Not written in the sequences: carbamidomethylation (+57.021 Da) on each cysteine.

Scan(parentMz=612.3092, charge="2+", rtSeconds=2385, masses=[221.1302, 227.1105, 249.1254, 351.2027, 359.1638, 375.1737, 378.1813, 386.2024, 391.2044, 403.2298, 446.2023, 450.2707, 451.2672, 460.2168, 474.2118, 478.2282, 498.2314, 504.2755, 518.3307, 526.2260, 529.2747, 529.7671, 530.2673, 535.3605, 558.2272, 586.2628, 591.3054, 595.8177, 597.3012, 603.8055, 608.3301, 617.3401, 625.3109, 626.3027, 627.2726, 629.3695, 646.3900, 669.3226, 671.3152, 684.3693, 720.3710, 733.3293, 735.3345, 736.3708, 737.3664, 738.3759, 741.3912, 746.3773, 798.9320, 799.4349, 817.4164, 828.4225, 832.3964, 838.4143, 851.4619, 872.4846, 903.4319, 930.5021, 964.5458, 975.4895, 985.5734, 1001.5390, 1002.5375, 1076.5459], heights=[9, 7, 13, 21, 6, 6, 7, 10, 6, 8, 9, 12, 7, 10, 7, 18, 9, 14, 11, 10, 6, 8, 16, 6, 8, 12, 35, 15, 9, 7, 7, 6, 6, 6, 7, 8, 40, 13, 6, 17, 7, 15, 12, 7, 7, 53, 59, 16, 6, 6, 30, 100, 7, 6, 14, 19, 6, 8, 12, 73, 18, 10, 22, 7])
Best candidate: FTFSGAYVFGK
Certainty: 0.99
Modifications: none
Calculated mass: 1222.6023 Da
Mass error: +1.3 ppm
Matched intensity: 34%
Bonds covered: 7 of 10
Residues whose order the peaks leave open: A6-Y7, F9-K11
Fragment ions: {"351.2027": "y3", "450.2707": "y4", "684.3693": "y6", "741.3912": "y7", "828.4225": "y8", "975.4895": "y9", "1076.5459": "y10", "249.1254": "b2", "529.7671": "y10-18^2+", "378.1813": "b3-18", "221.1302": "a2"}

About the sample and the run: Sample from Flavobacterium sp. F52. Recorded for this sample: material: whole cells; medium: minimal A medium with glucose. The enzyme used for digestion was trypsin. MS used: Orbitrap Fusion.